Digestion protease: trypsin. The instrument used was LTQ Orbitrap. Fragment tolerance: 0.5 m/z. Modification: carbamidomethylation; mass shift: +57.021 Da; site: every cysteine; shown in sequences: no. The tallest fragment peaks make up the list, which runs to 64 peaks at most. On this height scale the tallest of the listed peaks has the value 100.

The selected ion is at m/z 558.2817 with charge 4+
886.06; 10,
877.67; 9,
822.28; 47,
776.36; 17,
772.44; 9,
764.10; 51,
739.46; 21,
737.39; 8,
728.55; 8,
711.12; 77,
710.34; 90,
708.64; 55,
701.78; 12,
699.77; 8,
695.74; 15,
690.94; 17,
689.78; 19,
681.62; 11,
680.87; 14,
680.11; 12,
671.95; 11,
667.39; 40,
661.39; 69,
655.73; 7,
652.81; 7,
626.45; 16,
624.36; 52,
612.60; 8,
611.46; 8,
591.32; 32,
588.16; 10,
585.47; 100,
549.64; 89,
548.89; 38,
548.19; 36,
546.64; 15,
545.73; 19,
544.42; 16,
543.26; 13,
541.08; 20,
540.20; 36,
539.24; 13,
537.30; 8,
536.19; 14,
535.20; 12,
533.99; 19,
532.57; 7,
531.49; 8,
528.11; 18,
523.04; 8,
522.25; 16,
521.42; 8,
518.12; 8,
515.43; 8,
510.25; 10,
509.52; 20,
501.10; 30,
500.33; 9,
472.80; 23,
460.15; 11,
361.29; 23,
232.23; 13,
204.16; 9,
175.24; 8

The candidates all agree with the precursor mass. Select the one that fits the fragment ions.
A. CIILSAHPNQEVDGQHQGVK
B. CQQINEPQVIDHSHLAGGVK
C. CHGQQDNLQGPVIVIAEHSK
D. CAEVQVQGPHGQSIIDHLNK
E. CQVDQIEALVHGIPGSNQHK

Answer: D

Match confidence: 99%
Matched peaks: 626.45 = y5, 739.46 = y6, 680.11 = y12++, 708.64 = y13++, 472.80 = y13+++, 772.44 = y14++, 515.43 = y14+++, 822.28 = y15++, 886.06 = y16++, 591.32 = y16+++, 624.36 = y17+++, 667.39 = y18+++, 232.23 = b2, 460.15 = b4, 588.16 = b5, 689.78 = b13++, 737.39 = b14-H2O++, 204.16 = a2